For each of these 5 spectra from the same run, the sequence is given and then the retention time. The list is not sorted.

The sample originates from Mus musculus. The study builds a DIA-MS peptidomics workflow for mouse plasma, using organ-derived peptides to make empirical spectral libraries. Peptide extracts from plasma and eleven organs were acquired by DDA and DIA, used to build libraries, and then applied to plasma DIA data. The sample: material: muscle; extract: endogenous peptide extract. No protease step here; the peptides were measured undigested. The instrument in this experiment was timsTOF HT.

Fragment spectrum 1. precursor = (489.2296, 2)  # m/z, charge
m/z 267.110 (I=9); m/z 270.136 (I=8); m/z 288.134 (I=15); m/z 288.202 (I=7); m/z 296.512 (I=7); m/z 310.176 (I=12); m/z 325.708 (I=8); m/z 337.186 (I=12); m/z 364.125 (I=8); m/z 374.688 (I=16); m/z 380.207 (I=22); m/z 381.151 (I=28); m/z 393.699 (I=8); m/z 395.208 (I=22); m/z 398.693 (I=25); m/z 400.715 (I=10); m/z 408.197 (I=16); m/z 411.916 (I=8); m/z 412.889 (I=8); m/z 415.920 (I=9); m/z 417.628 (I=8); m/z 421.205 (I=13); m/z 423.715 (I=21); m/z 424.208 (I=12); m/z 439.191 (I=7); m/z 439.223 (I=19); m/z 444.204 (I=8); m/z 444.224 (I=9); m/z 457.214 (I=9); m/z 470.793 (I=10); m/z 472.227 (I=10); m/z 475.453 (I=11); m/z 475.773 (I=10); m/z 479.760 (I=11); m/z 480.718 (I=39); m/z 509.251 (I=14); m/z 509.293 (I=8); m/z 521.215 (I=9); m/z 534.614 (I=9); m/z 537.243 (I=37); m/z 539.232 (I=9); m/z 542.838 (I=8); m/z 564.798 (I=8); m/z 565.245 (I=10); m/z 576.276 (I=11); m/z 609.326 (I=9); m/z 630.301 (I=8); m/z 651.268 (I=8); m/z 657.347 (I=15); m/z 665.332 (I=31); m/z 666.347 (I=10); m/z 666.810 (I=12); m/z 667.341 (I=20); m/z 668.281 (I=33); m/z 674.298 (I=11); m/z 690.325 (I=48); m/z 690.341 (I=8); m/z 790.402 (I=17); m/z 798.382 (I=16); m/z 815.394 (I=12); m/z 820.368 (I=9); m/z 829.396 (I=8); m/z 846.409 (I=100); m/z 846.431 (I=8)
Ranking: {"MGVNHEKY": "secure, 99%"}
Annotation: [(310.176, "y2"), (439.223, "y3"), (576.276, "y4"), (690.325, "y5"), (846.409, "y7"), (423.715, "y7^2"), (288.134, "b3"), (539.232, "b5"), (668.281, "b6"), (398.693, "b7^2"), (421.205, "y3-H2O"), (829.396, "y7-NH3"), (651.268, "b6-NH3"), (480.718, "prec-NH3^2"), (381.151, "internal NHE"), (408.197, "internal GVNH")]
Recorded at 6.3 min

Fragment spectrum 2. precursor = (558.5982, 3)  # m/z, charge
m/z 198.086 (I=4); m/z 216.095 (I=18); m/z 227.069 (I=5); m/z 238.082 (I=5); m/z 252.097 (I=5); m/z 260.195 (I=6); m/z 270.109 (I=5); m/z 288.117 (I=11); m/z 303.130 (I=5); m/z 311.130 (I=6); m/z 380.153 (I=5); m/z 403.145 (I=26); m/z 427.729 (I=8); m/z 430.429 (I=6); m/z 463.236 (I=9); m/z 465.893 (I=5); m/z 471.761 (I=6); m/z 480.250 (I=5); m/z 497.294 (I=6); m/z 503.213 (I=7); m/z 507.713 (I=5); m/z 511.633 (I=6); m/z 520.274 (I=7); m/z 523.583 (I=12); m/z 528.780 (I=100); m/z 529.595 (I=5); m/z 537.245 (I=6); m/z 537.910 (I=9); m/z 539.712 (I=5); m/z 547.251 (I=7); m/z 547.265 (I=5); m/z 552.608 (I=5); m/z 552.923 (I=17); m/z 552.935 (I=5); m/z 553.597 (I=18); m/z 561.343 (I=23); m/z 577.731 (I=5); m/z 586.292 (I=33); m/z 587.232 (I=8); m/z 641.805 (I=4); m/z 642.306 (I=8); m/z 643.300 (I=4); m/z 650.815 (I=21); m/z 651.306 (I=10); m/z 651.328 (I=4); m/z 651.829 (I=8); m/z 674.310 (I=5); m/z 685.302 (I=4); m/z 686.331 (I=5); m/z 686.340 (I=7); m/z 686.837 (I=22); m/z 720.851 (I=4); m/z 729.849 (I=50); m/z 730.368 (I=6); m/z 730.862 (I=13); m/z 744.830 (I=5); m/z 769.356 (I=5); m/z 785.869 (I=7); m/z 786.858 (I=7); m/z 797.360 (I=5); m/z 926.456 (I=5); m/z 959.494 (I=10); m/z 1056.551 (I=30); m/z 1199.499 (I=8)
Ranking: {"SQSAEDPSSSHMGIKI": "secure, 99%"}
Annotation: [(260.195, "y2"), (561.343, "y5"), (959.494, "y9"), (480.250, "y9^2"), (1056.551, "y10"), (528.780, "y10^2"), (586.292, "y11^2"), (650.815, "y12^2"), (686.331, "y13^2"), (729.849, "y14^2"), (216.095, "b2"), (303.130, "b3"), (503.213, "b5"), (427.729, "y8-H2O^2"), (641.805, "y12-H2O^2"), (642.306, "y12-NH3^2"), (720.851, "y14-H2O^2"), (198.086, "b2-H2O"), (552.923, "prec-NH3^3"), (270.109, "internal SAE-H2O"), (288.117, "internal SAE"), (403.145, "internal SAED")]
Recorded at 19.9 min

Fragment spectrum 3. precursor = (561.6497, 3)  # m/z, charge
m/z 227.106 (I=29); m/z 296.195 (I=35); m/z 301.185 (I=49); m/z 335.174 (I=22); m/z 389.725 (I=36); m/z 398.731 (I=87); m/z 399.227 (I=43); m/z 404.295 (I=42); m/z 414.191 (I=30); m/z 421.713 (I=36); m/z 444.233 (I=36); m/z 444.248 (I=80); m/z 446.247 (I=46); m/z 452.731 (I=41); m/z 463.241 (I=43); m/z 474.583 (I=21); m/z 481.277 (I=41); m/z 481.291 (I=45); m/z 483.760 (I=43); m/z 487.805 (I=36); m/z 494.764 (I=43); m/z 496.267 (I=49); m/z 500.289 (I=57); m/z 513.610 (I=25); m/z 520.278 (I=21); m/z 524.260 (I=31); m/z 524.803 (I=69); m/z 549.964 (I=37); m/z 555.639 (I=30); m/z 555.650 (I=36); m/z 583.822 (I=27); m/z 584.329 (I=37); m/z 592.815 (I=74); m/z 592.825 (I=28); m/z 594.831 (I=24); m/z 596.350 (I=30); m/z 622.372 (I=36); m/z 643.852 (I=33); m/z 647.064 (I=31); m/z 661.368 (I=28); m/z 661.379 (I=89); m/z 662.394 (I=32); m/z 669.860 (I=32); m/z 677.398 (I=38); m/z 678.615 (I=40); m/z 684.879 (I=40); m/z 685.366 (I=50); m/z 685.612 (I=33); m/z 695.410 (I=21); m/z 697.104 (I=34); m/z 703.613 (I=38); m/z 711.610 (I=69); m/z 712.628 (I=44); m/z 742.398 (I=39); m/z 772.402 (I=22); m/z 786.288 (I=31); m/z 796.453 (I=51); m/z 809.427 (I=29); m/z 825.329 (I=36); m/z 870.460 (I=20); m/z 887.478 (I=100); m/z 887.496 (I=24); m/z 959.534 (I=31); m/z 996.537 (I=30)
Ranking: {"KATPTPVTPEMQRVK": "secure, 99%"}
Annotation: [(661.379, "y5"), (887.478, "y7"), (444.248, "y7^2"), (494.764, "y8^2"), (592.825, "y10^2"), (742.398, "y13^2"), (301.185, "b3"), (695.410, "b7"), (796.453, "b8"), (398.731, "b8^2"), (772.402, "y6-H2O"), (870.460, "y7-NH3"), (583.822, "y10-H2O^2"), (481.277, "b5-H2O"), (677.398, "b7-H2O"), (389.725, "b8-H2O^2"), (555.639, "prec-H2O^3"), (584.329, "y10-H2O^2+i")]
Recorded at 12.4 min

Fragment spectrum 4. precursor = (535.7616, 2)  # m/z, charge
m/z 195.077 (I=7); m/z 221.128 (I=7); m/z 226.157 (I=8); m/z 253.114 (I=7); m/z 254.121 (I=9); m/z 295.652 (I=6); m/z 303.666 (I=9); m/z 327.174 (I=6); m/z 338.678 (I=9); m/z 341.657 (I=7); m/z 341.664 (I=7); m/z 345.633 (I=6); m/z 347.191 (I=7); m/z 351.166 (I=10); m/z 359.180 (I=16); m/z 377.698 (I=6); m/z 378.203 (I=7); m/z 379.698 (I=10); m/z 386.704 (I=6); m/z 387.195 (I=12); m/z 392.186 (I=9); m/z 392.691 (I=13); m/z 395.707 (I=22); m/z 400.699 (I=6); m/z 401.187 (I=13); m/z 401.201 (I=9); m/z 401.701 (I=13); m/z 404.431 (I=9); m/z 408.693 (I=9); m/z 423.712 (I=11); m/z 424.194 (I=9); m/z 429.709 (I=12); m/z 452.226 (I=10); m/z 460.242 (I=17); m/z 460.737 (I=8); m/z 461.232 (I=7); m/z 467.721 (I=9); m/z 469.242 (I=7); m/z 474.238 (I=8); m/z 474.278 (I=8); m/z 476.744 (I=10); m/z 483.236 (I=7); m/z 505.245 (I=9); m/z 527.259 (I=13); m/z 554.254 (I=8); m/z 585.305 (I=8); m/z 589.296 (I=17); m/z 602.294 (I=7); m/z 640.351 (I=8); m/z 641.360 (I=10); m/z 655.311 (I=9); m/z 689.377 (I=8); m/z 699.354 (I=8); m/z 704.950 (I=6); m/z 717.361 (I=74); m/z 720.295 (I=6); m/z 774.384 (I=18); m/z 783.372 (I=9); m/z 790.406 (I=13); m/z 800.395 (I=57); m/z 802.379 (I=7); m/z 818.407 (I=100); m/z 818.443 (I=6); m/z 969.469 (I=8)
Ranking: {"TPKFDQTFS": "secure, 99%"}
Annotation: [(253.114, "y2"), (969.469, "y8"), (474.278, "b4"), (589.296, "b5"), (717.361, "b6"), (359.180, "b6^2"), (818.407, "b7"), (483.236, "b8^2"), (699.354, "b6-H2O"), (800.395, "b7-H2O"), (400.699, "b7-H2O^2"), (401.187, "b7-NH3^2"), (474.238, "b8-H2O^2"), (790.406, "a7")]
Recorded at 18.0 min

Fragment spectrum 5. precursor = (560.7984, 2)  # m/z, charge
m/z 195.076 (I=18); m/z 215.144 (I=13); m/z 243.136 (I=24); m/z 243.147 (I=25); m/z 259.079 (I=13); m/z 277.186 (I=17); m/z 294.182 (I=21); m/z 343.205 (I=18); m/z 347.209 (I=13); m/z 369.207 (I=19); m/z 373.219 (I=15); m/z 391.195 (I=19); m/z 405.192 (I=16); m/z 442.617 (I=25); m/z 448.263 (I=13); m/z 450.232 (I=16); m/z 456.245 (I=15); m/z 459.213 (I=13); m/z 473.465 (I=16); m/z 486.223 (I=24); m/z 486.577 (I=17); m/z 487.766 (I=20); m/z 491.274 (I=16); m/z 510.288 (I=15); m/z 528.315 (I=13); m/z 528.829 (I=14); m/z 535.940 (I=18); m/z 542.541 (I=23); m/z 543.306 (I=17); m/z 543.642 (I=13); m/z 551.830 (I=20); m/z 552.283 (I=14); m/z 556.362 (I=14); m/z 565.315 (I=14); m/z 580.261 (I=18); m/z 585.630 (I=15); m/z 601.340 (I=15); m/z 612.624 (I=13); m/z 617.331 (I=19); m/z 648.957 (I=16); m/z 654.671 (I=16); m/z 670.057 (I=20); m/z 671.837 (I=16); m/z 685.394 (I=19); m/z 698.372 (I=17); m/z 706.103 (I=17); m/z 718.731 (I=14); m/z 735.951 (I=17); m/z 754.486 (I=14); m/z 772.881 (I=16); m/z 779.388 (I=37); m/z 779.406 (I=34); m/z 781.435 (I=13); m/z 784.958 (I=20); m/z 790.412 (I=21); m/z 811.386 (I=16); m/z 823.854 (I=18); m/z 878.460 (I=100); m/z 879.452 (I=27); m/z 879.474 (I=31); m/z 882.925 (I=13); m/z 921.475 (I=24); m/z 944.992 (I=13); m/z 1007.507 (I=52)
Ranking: {"LEVNELEKF": "secure, 99%"}
Annotation: [(294.182, "y2"), (779.388, "y6"), (878.460, "y7"), (1007.507, "y8"), (243.136, "b2"), (456.245, "b4"), (698.372, "b6"), (552.283, "prec-NH3^2"), (486.223, "internal NELE")]
Recorded at 30.0 min